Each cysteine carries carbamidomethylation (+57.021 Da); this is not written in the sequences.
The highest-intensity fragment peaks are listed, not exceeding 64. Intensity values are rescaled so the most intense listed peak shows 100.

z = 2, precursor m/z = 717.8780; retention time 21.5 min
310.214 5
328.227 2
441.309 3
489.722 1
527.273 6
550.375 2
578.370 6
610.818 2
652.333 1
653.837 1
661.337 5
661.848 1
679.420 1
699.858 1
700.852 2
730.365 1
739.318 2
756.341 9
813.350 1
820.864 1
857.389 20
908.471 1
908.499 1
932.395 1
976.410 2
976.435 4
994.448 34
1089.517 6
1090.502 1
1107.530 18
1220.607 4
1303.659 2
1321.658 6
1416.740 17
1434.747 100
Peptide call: LTILHTNDQHSR (0.99)
Elemental formula: C60H99N21O20
Precursor error: +2.7 ppm
Cleavages seen: 7 of 11
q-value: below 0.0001
Measured neutral mass: 1433.741 Da
Residues the ladder does not order: N7-D8, Q9-R12
Identified fragments: 310.214 = b3-H2O, 328.227 = b3, 441.309 = b4, 527.273 = y4, 550.375 = a5, 578.370 = b5, 610.818 = y10²⁺, 652.333 = y11-H2O²⁺, 661.337 = y11²⁺, 679.420 = b6, 739.318 = y6-NH3, 756.341 = y6, 857.389 = y7, 908.471 = b8, 976.435 = y8-H2O, 994.448 = y8, 1089.517 = y9-H2O, 1090.502 = y9-NH3, 1107.530 = y9, 1220.607 = y10, 1303.659 = y11-H2O, 1321.658 = y11, 1434.747 = precursor

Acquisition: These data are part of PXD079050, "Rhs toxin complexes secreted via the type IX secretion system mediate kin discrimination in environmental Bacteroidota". The biological material was derived from Chryseobacterium nematophagum. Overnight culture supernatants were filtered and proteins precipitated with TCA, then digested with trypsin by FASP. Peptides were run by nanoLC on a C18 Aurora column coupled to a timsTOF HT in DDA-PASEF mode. The sample: material: culture supernatant (secreted proteins); time: overnight culture; extract: TCA precipitation. Protease for the digest: trypsin. Instrument | timsTOF HT.